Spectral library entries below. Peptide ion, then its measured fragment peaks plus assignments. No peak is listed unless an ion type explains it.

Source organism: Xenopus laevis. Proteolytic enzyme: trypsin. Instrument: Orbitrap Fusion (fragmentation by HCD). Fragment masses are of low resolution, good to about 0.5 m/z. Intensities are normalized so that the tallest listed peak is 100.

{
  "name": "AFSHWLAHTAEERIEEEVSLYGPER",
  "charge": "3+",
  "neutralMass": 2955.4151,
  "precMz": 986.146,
  "mass": [136.13,175.03,219.10,411.24,415.25,425.25,443.23,444.18,601.24,629.21,630.25,742.35,788.74,813.27,814.35,853.61,913.79,953.89,1003.91,1018.89,1072.79,1108.27,1164.88,1257.84,1269.64,1326.48,1327.20,1369.92,1391.88,1420.55],
  "i": [9.5,13.2,6.2,5.9,12.7,9.8,22.3,8.0,12.6,23.3,10.4,11.2,5.1,16.5,8.0,24.8,49.0,20.4,9.6,8.7,56.0,80.0,100.0,91.4,6.6,13.2,6.7,13.0,5.8,3.8],
  "ann": ["imm Y","y1","b2","y7^2","a4","b4-H2O","b4","b4+i","a5","b5","b5+i","b6","y13^2","b7","b7+i","y14^2","y23^3","y16^2","y17^2","b17^2","y18^2","y19^2","y20^2","y21^2","b22-H2O^2","y22^2","b23^2","y23^2","b24^2","y12"]
}
Certainty: 99%

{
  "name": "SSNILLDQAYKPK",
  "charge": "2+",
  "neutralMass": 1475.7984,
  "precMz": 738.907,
  "mass": [129.10,136.01,147.20,175.13,244.16,289.08,372.20,374.19,384.17,402.12,403.16,515.27,538.43,606.16,730.07,734.51,849.40,850.44,962.53,963.53,1075.56,1076.50,1188.73,1313.60],
  "i": [93.3,45.2,42.8,52.1,83.3,77.7,46.6,54.3,24.7,54.9,21.0,26.8,21.9,34.2,45.8,29.2,55.6,35.7,87.4,43.0,100.0,65.0,9.5,6.3],
  "ann": ["y1-H2O","imm Y","y1","b2","y2","b3","y3","a4","b4-H2O","b4","b4+i","b5","y9^2","y5","precursor-H2O^2","y6","y7","y7+i","y8","y8+i","y9","y9+i","y10","b12-NH3"]
}
Certainty: 99%

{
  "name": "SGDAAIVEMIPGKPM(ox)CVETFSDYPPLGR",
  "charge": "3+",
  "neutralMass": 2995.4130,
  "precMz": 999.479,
  "mass": [136.05,157.10,260.03,313.15,331.11,384.18,402.11,442.28,487.23,515.28,516.25,539.28,540.19,614.25,702.32,708.51,855.44,858.55,864.42,874.49,973.61,1005.58,1051.58,1192.27,1241.75,1298.47,1483.58,1727.71],
  "i": [9.9,10.3,20.6,12.6,15.9,20.2,55.7,9.7,13.2,36.5,9.9,34.7,9.5,14.9,42.6,22.0,14.3,12.9,15.8,18.6,33.9,100.0,26.0,38.3,31.8,15.8,6.2,7.9],
  "ann": ["imm Y","y1-H2O","b3","b4-H2O","b4","b5-H2O","b5","y4","a6","b6","b6+i","y5","y5+i","b7","y6","y19^3","y15-H2O^2","b17^2","y15^2","b9","b19^2","y18^2","y9","y21^2","y22^2","y23^2","y13","y15"]
}
Certainty: 99%

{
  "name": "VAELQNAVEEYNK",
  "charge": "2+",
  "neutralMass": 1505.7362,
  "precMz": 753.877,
  "mass": [129.11,143.08,147.14,171.10,261.13,300.11,413.26,424.17,553.25,682.32,683.34,726.38,852.31,853.40,966.42,967.42,1065.44,1066.46,1067.51,1077.47,1094.44,1095.39,1207.48,1336.71,1407.65],
  "i": [70.5,38.6,31.9,100.0,24.9,72.4,32.9,32.6,22.2,41.6,18.3,80.1,28.8,18.9,52.3,35.2,31.0,58.8,22.2,38.1,28.8,21.9,18.7,9.0,5.9],
  "ann": ["y1-H2O","a2","y1","b2","y2","b3","b4","y3","y4","y5","y5+i","b7","y7","y7+i","y8","y8+i","b10-H2O","b10-NH3","b10-NH3+i","y9-NH3","y9","y9+i","y10","y11","y12"]
}
Certainty: 99%

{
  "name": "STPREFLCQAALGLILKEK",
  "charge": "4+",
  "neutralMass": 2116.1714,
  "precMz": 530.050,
  "mass": [129.13,161.06,189.12,372.28,404.11,517.27,630.26,643.63,743.45,800.44,801.40,913.58,914.59,916.65,965.48,984.55,1055.64],
  "i": [55.9,100.0,76.7,26.4,27.4,45.8,39.4,40.2,35.1,88.9,56.0,48.0,22.3,34.1,20.9,27.3,21.4],
  "ann": ["y1-H2O","a2","b2","y6^2","y3","y4","y5","y12^2 or y17^3","y6","y7","y7+i","y8","y8+i","y16^2","y17^2","y9","y10"]
}
Certainty: 99%